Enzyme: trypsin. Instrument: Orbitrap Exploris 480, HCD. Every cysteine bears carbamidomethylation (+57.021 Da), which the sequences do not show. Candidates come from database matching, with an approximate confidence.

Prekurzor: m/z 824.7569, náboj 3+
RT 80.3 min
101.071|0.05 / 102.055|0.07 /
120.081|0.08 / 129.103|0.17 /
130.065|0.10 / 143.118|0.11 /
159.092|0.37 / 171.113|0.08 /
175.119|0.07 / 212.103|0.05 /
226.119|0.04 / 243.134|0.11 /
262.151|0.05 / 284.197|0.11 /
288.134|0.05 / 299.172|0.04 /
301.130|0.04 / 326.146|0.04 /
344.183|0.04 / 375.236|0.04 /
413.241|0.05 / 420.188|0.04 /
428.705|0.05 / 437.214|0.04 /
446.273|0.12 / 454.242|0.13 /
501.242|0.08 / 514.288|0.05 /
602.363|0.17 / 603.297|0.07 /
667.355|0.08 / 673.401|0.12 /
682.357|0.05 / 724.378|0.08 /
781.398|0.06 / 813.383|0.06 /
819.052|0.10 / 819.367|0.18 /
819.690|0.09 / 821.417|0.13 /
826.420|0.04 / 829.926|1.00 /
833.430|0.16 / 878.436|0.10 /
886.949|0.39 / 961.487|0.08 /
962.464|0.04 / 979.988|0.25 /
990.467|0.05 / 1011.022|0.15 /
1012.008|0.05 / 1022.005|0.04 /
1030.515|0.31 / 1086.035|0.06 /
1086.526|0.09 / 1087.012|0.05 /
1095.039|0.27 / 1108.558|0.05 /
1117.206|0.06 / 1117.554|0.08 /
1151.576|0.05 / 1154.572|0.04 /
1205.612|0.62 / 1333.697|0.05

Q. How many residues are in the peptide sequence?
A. It contains 22 residues.

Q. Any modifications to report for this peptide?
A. No, nothing to report.

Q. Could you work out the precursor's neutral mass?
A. A neutral mass of 2471.249 Da follows from (m/z − 1.00728) × 3.

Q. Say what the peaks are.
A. y1+ +R 175.119 | y2+ +S 262.151 | y3+ +L 375.236 | y4+ +A 446.273 | y6+ +GV 602.363 | y7+ +A 673.401 | y8+ +C 833.430 | y9+ +Q 961.487 | y10+ +F 1108.558 | y11+ +P 1205.612 | y12+ +K 1333.697 | y12++ 667.355 | y13++ +N 724.378 | y14++ +N 781.398 | y15++ +P 829.926 | y16++ +N 886.949 | y17++ +W 979.988 | y18++ +T 1030.515 | y19++ +E 1095.039 | y20++ +I 1151.576 | b2+ +GL 171.113 | b3+ +I 284.197 | b4+ +E 413.241 | b5+ +T 514.288 | y15-NH3++ 821.417 | y16-NH3++ 878.436 | y18-NH3++ 1022.005 | y19-H2O++ 1086.035 | y19-NH3++ 1086.526 | b6-H2O+ 682.357 | a2+ 143.118 | internal NP 212.103 | internal IE 243.134 | internal TW 288.134 | internal AGVA 299.172 | internal WN 301.130 | internal NPN 326.146 | internal IET 344.183 | internal PNNK 454.242 | Q immonium 101.071 | E immonium 102.055 | F immonium 120.081 | W immonium 159.092

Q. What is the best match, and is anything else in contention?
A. GLIETWNPNNKPFQCAGVALSR, probability 0.99

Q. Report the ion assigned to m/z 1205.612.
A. Peak at m/z 1205.612, assigned y11+: the last 11 residues (PFQCAGVALSR), charge 1+.

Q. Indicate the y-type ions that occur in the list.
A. y1, y2, y3, y4, y6, y7, y8, y9, y10, y11, y12, y13, y14, y15, y16, y17, y18, y19 and y20.